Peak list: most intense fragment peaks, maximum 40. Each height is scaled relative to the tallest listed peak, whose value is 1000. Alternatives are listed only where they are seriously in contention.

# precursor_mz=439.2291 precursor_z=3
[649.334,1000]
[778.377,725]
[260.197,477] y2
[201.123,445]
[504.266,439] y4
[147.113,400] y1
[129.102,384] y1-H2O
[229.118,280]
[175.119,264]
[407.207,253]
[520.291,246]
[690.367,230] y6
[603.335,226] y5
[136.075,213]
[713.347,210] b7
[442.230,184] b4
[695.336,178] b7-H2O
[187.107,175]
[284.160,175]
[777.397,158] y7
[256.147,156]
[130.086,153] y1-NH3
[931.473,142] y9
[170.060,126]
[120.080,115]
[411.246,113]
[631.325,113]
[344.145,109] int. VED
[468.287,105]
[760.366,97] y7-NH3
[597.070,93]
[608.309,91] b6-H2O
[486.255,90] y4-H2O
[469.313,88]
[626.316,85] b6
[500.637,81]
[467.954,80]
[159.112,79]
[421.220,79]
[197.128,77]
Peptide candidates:
* TPK[Carboxymethyl]GPSSVEDIK (moderate)
Observed mass: 1314.665 Da

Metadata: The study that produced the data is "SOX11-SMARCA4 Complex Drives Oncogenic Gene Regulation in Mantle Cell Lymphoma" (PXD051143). The sample is from Homo sapiens. Recorded for this sample: strain: JVM2; material: nuclear protein extract; genotype: BioID2-SOX11 fusion; treatment: doxycycline 0.1 ug/mL and biotin 50 uM; time: 24 h; extract: streptavidin pull-down of biotinylated proteins. The protease used was trypsin. Instrument and fragmentation method: Orbitrap Fusion Lumos, HCD.